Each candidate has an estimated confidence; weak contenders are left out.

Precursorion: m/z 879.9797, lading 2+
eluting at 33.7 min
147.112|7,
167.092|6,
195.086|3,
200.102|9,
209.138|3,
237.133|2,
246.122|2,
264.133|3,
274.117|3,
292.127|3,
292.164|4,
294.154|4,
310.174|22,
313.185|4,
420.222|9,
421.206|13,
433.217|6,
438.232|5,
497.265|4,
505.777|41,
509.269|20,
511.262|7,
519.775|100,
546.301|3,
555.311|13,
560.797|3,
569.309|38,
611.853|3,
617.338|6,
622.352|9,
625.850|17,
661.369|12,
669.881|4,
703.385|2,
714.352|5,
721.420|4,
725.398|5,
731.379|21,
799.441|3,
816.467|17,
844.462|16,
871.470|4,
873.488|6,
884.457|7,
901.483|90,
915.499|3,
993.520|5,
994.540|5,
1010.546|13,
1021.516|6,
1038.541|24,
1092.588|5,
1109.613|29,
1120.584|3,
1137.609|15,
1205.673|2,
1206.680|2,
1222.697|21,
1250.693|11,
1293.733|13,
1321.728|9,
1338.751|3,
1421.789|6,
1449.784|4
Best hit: RFELANIGHVIAQYK
Match probability: 0.99
Monoisotopic mass: 1757.9577 Da
Precursor mass error: -7.3 ppm
Explained intensity: 87%
Backbone bonds with an ion: 12 of 14
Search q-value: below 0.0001
Source protein: Periplasmic chaperone PpiD (Fjoh_1415, A5FK18)
Position in protein: 536-550
Species: Flavobacterium johnsoniae
Order not fixed by the main ion series: R1-E3
Annotated peaks:
- y1, 147.112
- internal-GH-28, 167.092
- internal-GH, 195.086
- internal-AQ, 200.102
- internal-HV-28, 209.138
- internal-HV, 237.133
- internal-QY-28, 264.133
- internal-QY, 292.127
- y2-18, 292.164
- internal-GHV, 294.154
- y2, 310.174
- internal-IAQ, 313.185
- y3-18, 420.222
- y3-17, 421.206
- b3, 433.217
- y3, 438.232
- y4, 509.269
- b9-17^2, 511.262
- b9^2, 519.775
- b4, 546.301
- b10-17^2, 560.797
- b10^2, 569.309
- b5, 617.338
- y5, 622.352
- b11^2, 625.850
- b12^2, 661.369
- a6, 703.385
- b6-17, 714.352
- y6, 721.420
- b13^2, 725.398
- b6, 731.379
- a7, 816.467
- b7, 844.462
- prec-17^2, 871.470
- a8, 873.488
- b8-17, 884.457
- b8, 901.483
- y8, 915.499
- a9, 1010.546
- b9-17, 1021.516
- b9, 1038.541
- a10, 1109.613
- b10-17, 1120.584
- b10, 1137.609
- a11, 1222.697
- b11, 1250.693
- a12, 1293.733
- b12, 1321.728
- a13, 1421.789
- b13, 1449.784

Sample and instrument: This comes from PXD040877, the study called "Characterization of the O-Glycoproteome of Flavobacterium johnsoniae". In terms of species, the sample is from Flavobacterium johnsoniae UW101. Conditions of this sample: strain: UW101; material: soluble fraction; extract: SDS-PAGE gel bands, trypsin digest. Proteins were cut into peptides with trypsin. Recorded on Orbitrap Fusion Lumos.